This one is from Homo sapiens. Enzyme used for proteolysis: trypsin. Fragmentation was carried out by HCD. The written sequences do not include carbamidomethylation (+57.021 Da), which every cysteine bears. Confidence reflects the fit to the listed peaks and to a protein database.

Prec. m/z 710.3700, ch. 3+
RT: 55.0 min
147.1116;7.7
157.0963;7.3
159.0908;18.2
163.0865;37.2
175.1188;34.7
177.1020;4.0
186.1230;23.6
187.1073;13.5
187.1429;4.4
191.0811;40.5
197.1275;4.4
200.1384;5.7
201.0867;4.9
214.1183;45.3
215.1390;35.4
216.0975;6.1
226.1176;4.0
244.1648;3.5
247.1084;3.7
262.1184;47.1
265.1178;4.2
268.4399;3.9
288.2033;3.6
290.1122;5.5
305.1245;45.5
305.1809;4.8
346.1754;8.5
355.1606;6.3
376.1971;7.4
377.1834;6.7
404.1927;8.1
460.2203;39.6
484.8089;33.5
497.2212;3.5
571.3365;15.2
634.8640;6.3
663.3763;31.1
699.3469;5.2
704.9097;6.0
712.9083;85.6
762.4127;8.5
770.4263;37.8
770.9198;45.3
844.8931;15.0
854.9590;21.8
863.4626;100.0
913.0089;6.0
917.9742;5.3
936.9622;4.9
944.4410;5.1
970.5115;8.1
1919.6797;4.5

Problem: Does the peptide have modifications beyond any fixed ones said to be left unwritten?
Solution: Modified: yes (carbamylation on the N-terminus).

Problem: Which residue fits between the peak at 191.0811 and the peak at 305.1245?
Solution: Delta = 114.0434; match: asparagine (N) (residue mass 114.0429).

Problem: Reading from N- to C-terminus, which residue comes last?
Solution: Residue: arginine (R).

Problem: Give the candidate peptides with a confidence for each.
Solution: (+43.01)-FNVWDVGGQDKIRPLWR - 0.99

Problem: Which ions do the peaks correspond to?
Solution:
m/z 175.1188: y1
m/z 571.3365: y4
m/z 484.8089: y7^2
m/z 634.8640: y10^2
m/z 663.3763: y11^2
m/z 712.9083: y12^2
m/z 770.4263: y13^2
m/z 863.4626: y14^2
m/z 191.0811: b1
m/z 305.1245: b2
m/z 404.1927: b3
m/z 854.9590: y14-NH3^2
m/z 163.0865: a1
m/z 376.1971: a3
m/z 157.0963: internal VG
m/z 186.1230: internal NV-CO
m/z 214.1183: internal NV
m/z 159.0908: immonium W

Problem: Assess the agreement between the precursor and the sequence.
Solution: By calculation the m/z is 710.3728, which means an error of -4.0 ppm.

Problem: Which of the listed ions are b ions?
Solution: b1, b2 and b3.

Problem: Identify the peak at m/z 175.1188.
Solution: mz=175.1188; ion=y1; description=the last residue (R), charge 1+

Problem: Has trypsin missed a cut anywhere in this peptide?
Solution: Yes, 1: after K11.